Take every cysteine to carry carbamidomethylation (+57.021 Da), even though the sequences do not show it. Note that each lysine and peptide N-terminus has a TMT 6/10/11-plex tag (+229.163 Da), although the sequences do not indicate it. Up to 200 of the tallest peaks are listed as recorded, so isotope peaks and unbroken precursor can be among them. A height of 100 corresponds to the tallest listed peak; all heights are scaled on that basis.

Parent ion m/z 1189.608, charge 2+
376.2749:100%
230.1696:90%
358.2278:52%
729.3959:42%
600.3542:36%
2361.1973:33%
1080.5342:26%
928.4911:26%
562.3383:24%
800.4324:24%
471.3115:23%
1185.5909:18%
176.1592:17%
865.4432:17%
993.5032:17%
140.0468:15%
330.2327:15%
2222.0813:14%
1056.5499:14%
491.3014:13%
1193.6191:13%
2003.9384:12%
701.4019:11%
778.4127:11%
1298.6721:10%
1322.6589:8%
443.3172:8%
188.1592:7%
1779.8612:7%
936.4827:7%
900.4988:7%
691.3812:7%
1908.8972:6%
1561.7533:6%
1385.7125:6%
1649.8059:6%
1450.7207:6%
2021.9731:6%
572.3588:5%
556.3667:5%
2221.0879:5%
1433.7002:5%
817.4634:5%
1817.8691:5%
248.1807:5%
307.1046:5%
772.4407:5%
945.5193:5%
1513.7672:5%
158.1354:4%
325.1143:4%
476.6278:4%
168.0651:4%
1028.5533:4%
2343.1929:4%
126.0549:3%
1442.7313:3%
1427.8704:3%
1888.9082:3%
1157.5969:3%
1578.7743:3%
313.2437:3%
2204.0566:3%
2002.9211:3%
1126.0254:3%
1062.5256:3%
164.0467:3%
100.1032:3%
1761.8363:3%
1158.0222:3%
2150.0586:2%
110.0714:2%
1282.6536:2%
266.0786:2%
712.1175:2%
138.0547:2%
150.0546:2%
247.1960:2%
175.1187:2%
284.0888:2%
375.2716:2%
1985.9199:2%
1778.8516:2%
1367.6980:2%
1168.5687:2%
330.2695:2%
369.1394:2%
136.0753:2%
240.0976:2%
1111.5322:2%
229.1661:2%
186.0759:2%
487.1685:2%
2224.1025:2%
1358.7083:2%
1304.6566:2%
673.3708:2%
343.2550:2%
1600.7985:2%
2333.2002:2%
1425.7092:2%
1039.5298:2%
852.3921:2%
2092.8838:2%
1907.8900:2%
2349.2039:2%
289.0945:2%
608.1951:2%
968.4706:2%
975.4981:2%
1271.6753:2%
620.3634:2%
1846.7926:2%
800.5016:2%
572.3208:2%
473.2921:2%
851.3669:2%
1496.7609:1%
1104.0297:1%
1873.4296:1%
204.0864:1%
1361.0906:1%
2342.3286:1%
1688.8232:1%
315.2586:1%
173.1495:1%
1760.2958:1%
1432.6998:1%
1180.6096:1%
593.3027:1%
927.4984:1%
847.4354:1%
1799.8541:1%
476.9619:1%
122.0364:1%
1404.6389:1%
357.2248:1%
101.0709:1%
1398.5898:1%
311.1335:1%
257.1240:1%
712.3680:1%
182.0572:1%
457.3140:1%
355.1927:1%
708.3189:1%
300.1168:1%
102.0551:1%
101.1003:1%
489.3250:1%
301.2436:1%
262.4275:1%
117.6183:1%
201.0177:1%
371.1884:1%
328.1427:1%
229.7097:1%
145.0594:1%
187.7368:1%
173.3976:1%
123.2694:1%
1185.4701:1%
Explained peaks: y1 +K 376.2749, y2 +D 491.3014, y3 +A 562.3383, y4 +E 691.3812, y5 +S 778.4127, y6 +S 865.4432, y7 +A 936.4827, y8 +G 993.5032, y9 +S 1080.5342, y10 +L 1193.6191, y11 +E 1322.6589, y12 +Q 1450.7207, y13 +Q 1578.7743, y14 +A 1649.8059, y15 +E 1778.8516, y16 +E 1907.8900, b1 +Q 358.2278, b2 +L 471.3115, b3 +E 600.3542, b4 +E 729.3959, b5 +A 800.4324, b6 +Q 928.4911, b7 +Q 1056.5499, b8 +E 1185.5909, b9 +L 1298.6721, b10 +S 1385.7125, b11 +G 1442.7313, b12 +A 1513.7672, b13 +S 1600.7985, b17 2002.9211, y2-H2O 473.2921, y4-H2O 673.3708, y6-H2O 847.4354, y8-H2O 975.4981, y9-H2O 1062.5256, y11-H2O 1304.6566, y12-H2O 1432.6998, y12-NH3 1433.7002, y13-NH3 1561.7533, y15-NH3 1761.8363, y17-NH3 2003.9384, b4-NH3 712.3680, b7-NH3 1039.5298, b8-NH3 1168.5687, b10-H2O 1367.6980, b11-NH3 1425.7092, b15-NH3 1799.8541, b17-NH3 1985.9199, a1 330.2327, a2 443.3172, a3 572.3588, a4 701.4019, a5 772.4407, a6 900.4988, a7 1028.5533, a8 1157.5969, precursor-H2O^2 1180.6096, int. SG 145.0594, int. QQ 257.1240, int. QEL 371.1884, immonium Q 101.0709, immonium E 102.0551, cleaved tag 230.1696
Proposed sequence: QLEEAQQELSGASSEADK [99%]
Mods: only the fixed ones
Calculated mass: 2377.2015 Da
Explained intensity: 71%
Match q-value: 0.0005
From protein: ATP synthase F(1) complex subunit delta, mitochondrial (NEMVEDRAFT_v1g186353, A7S6P8)
Location: 95-112
Species: Nematostella vectensis
Observed mass: 2377.201 Da
Order taken from the database: none

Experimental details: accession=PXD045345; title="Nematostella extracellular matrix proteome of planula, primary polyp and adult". Species sampled: Nematostella vectensis. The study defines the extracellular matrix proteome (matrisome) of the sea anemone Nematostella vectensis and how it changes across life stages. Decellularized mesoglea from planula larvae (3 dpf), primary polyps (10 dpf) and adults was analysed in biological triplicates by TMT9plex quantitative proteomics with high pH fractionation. Recorded for this sample: material: decellularized mesoglea (extracellular matrix). Enzyme used for proteolysis: trypsin. Data acquired on Q Exactive.